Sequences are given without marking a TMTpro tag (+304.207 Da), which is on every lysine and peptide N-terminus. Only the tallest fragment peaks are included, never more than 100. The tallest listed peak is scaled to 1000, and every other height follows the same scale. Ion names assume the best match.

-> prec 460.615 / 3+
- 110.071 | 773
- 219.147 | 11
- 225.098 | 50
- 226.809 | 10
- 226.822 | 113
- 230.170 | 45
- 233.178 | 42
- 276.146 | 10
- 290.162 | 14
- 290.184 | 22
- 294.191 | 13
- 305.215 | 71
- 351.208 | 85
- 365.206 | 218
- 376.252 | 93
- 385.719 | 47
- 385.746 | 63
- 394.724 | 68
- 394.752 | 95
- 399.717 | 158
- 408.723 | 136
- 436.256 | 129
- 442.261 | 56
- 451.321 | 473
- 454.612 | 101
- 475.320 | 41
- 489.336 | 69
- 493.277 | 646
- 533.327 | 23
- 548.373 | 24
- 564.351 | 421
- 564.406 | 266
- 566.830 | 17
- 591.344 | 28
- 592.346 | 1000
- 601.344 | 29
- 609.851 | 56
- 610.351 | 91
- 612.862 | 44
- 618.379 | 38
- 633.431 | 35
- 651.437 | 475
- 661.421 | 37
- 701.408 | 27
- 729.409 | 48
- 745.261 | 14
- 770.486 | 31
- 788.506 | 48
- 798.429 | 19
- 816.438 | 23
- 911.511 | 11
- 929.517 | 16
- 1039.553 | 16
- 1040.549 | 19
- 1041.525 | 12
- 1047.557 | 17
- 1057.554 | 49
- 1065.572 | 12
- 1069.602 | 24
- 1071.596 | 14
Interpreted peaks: y1 at 451.321; y2 at 564.406; y3 at 651.437; y4^2 at 394.752; b1 at 436.256; b2 at 493.277; b3 at 592.346; b4 at 729.409; b4^2 at 365.206; b5 at 816.438; b5^2 at 408.723; b6 at 929.517; y3-18 at 633.431; y4-18 at 770.486; y4-18^2 at 385.746; b5-18 at 798.429; b5-18^2 at 399.717; b6-18 at 911.511; a3 at 564.351; a4 at 701.408; precursor-18^3 at 454.612; int. HS at 225.098; H immonium at 110.071; whole tag at 305.215
First choice: MGVHSLK (almost certain, 99%)
Modifications: only the fixed ones
Monoisotopic mass: 1378.8252 Da
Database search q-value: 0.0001
Precursor neutral mass: 1378.823 Da

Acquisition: Proteins were subjected to digestion with trypsin. Spectra were acquired on Orbitrap Fusion Lumos.